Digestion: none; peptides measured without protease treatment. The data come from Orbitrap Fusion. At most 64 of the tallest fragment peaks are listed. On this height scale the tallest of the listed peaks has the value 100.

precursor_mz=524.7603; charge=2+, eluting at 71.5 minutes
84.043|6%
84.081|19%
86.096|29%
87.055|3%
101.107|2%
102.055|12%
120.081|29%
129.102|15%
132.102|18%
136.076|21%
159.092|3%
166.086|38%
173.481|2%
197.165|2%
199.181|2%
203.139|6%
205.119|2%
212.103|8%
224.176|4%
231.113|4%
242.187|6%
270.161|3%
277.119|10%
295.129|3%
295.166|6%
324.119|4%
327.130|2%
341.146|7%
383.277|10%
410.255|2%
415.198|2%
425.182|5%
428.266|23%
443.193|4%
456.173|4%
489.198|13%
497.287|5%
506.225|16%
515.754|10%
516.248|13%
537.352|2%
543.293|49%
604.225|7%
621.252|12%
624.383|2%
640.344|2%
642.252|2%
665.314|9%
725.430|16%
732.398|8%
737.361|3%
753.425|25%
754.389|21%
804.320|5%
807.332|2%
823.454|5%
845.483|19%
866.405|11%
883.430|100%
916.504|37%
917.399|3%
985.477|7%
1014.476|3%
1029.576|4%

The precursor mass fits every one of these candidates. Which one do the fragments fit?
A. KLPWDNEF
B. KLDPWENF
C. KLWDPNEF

Option C, KLWDPNEF.

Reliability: 99%
Fragment ions: 84.043 = E-H2O immonium; 84.081 = K-NH3 immonium; 86.096 = L/I immonium; 87.055 = N immonium; 101.107 = a1+; 102.055 = E immonium; 120.081 = F immonium; 159.092 = W immonium; 166.086 = y1+; 212.103 = int(PN); 224.176 = b2-H2O+; 242.187 = b2+; 277.119 = y2-H2O+; 295.129 = y2+; 327.130 = int(DPN); 341.146 = int(PNE); 410.255 = b3-H2O+; 415.198 = int(LWD); 428.266 = b3+; 456.173 = int(DPNE); 489.198 = y4-NH3+; 506.225 = y4+; 515.754 = parent-H2O++; 516.248 = parent-NH3++; 543.293 = b4+; 604.225 = y5-NH3+; 621.252 = y5+; 640.344 = b5+; 737.361 = b6-NH3+; 754.389 = b6+; 807.332 = y6+; 866.405 = b7-NH3+; 883.430 = b7+
Probable co-eluting peptide: RLLPGSEYL (2+, m/z 524.30): 132.102 = y1+; 295.166 = y2+; 383.277 = b3+; 537.352 = b5+; 624.383 = b6+; 665.314 = y6+; 753.425 = b7+